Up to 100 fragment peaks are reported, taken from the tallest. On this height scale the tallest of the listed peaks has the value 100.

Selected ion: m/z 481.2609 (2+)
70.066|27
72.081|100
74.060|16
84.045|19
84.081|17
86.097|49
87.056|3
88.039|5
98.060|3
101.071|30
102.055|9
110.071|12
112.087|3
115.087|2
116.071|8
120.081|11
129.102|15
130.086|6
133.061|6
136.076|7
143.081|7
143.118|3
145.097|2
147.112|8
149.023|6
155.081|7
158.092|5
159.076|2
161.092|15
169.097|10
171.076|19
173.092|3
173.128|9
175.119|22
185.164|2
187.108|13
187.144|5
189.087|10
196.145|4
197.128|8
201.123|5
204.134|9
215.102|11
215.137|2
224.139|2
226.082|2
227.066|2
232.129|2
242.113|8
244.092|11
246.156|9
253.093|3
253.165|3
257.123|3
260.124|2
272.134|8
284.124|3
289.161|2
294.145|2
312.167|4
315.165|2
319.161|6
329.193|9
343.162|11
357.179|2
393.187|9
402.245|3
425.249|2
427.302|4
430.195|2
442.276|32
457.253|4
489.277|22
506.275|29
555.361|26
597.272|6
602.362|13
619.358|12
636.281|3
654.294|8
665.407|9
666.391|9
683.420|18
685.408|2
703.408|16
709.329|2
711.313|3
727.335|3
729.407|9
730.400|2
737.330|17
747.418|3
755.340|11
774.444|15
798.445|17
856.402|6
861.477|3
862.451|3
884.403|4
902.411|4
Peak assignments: [(72.081, "immonium V"), (84.045, "immonium Q-NH3"), (86.097, "immonium L/I"), (88.039, "immonium D"), (101.071, "immonium Q"), (112.087, "immonium R-NH3"), (158.092, "y1-NH3+"), (175.119, "y1+"), (187.108, "a2+"), (215.102, "b2+"), (246.156, "y2+"), (315.165, "a3+"), (329.193, "y3-CH4SO+"), (343.162, "b3+"), (357.179, "internal DQI"), (393.187, "y3+"), (442.276, "y4-CH4SO+"), (506.275, "y4+"), (555.361, "y5-CH4SO+"), (619.358, "y5+"), (683.420, "y6-CH4SO+"), (747.418, "y6+"), (798.445, "y7-CH4SO+"), (862.451, "y7+")]
Peptide matches: {"VDQIIM[+15.9949]AR": "90%"}
Modified residues: oxidation on M6
Chemical formula: C40H72N12O13S
Monoisotopic mass: 960.5063 Da
Error: +1.0 ppm
Bond coverage: 7 of 7

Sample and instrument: The biological source of the sample is Schistosoma mansoni. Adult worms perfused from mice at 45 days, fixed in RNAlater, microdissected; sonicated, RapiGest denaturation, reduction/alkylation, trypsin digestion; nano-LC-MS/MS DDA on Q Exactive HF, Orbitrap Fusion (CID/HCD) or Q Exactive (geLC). The sample: material: male head; time: adult, 45 days after mouse infection; sex: male. Protease for the digest: trypsin.